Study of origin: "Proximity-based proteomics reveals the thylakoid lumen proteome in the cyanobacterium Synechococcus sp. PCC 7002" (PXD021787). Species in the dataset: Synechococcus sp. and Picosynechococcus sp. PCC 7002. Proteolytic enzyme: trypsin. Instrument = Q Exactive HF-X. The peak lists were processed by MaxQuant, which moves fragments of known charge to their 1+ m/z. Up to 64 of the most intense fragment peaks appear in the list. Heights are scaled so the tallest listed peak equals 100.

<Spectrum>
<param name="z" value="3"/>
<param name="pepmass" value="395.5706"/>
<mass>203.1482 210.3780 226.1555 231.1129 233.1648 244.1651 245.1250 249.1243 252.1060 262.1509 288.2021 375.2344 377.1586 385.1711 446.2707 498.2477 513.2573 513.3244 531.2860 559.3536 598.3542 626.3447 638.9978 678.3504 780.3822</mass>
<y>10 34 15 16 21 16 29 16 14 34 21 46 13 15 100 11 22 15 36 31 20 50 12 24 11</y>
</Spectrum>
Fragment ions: 446.2707 is y4, 626.3447 is b6, 375.2344 is y3, 262.1509 is y2, 559.3536 is y5, 245.1250 is y2-NH3, 513.2573 is b5, 598.3542 is a6, 226.1555 is b2, 385.1711 is int(PTGE)
Interpretation: KPTGEILAISR
Confidence: 0.99
Elemental formula: C52H93N15O16
Precursor mass error: -2.1 ppm
Intensity explained: 57%
Cleavages seen: 6 of 10
From protein: Fructose-1,6-bisphosphate aldolase (fba, A0ABT6EY23)
Location: 206-216
Precursor neutral mass: 1183.690 Da